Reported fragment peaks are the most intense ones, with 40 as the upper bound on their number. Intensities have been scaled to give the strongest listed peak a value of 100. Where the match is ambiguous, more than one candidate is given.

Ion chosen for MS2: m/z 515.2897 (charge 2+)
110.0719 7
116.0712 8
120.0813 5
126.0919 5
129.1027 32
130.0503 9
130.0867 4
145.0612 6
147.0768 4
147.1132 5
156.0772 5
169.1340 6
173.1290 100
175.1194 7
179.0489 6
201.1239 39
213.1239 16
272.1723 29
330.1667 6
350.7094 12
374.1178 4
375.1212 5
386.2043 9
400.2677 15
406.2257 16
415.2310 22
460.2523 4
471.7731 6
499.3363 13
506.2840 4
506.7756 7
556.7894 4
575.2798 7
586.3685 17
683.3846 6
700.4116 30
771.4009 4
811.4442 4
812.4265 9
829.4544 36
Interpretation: SLENSVKPR (confident)
Modifications: none
Chemical formula: C43H76N14O15
Calculated mass: 1028.5615 Da
Error: +3.3 ppm
Explained intensity: 71%
Backbone bonds with an ion: 8 of 8
From protein: Very long chain fatty acid elongase 5 (Elovl5, Q8BHI7)
Position in protein: 286-294
Organism: Mus musculus
Order not shown by the fragments: none
Matched peaks:
110.0719 7 unassigned
116.0712 8 unassigned
120.0813 5 unassigned
126.0919 5 unassigned
129.1027 32 unassigned
130.0503 9 unassigned
130.0867 4 unassigned
145.0612 6 unassigned
147.0768 4 unassigned
147.1132 5 unassigned
156.0772 5 unassigned
169.1340 6 unassigned
173.1290 100 a2
175.1194 7 y1
179.0489 6 unassigned
201.1239 39 b2
213.1239 16 unassigned
272.1723 29 y2
330.1667 6 b3
350.7094 12 y6++
374.1178 4 unassigned
375.1212 5 unassigned
386.2043 9 unassigned
400.2677 15 y3
406.2257 16 y7-H2O++
415.2310 22 y7++
460.2523 4 unassigned
471.7731 6 y8++
499.3363 13 y4
506.2840 4 precursor-H2O++
506.7756 7 precursor-NH3++
556.7894 4 unassigned
575.2798 7 unassigned
586.3685 17 y5
683.3846 6 y6-NH3
700.4116 30 y6
771.4009 4 unassigned
811.4442 4 y7-H2O
812.4265 9 y7-NH3
829.4544 36 y7

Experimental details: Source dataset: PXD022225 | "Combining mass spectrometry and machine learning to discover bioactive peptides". The biological material was derived from Mus musculus. The peptides were not produced by a protease digestion step. Fragmentation method: HCD.